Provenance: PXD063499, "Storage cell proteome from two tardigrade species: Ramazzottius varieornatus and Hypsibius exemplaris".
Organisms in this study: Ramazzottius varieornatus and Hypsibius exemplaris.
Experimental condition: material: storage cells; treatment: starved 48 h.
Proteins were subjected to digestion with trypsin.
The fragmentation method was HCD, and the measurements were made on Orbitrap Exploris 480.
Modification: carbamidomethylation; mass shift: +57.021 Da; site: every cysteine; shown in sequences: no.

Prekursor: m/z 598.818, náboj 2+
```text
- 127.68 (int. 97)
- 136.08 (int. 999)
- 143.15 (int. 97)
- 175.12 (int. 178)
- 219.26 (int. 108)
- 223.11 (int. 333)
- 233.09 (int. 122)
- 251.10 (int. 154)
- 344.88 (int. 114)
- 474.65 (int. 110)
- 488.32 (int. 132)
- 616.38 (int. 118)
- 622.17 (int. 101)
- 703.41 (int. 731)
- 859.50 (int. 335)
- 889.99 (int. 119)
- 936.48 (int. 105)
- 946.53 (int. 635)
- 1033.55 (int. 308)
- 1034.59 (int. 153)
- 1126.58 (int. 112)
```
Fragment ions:
  175.12 y(1)
  488.32 y(4)
  616.38 y(5)
  703.41 y(6)
  859.50 y(8)
  946.53 y(9)
  1033.55 y(10)
  251.10 b(2)
  233.09 b(2)-H2O
  223.11 a(2)
  136.08 imm Y
Best hit: YSSGVSQLSLR
Probability: 0.99
Modifications: none
Formula: C51H85N15O18
Theoretical neutral mass: 1195.6197 Da
Intensity explained: 78%
Precursor neutral mass: 1195.621 Da
Order taken from the database: G4-V5, L8-L10